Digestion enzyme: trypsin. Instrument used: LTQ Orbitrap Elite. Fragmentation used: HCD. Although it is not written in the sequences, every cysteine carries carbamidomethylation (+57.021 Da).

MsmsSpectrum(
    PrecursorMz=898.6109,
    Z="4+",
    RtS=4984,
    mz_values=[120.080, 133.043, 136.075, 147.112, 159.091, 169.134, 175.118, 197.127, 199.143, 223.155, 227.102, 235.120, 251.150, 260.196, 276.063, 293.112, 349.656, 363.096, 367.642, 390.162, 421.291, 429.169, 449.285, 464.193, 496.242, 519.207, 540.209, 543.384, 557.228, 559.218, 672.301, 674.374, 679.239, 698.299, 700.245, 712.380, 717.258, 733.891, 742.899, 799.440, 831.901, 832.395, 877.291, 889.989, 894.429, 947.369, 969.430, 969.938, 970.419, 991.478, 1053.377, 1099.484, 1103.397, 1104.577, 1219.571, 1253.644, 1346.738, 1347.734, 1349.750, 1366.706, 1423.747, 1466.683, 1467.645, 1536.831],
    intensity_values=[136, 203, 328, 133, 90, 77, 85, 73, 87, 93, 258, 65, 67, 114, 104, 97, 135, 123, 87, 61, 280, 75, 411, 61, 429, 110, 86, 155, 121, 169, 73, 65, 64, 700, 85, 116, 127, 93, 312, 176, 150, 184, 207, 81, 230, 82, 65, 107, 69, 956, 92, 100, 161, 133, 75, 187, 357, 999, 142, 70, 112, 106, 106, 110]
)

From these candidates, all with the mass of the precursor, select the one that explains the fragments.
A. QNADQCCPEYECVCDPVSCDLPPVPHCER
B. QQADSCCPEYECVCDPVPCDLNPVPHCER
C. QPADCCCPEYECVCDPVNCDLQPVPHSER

QNADQCCPEYECVCDPVSCDLPPVPHCER, choice A. Ion matches (b and y): 16 for A, 5 for B and 1 for C.

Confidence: 0.99
Explained peaks: y1 at 175.118, y3 at 464.193, y5 at 698.299, y5++ at 349.656, y7 at 894.429, y8 at 991.478, y8++ at 496.242, y9 at 1104.577, y10 at 1219.571, y14++ at 831.901, y16++ at 969.430, b4 at 429.169, b5 at 557.228, b6 at 717.258, b7 at 877.291, b9 at 1103.397, b5-NH3 at 540.209, b6-NH3 at 700.245, int(SCD) at 363.096, int(PEYE) at 519.207, int(PVSCD) at 559.218, int(PVSCDL) at 672.301, int(PEYEC) at 679.239, C(cam) immonium at 133.043, Y immonium at 136.075, y14++ 13C at 832.395, y16++ 13C at 969.938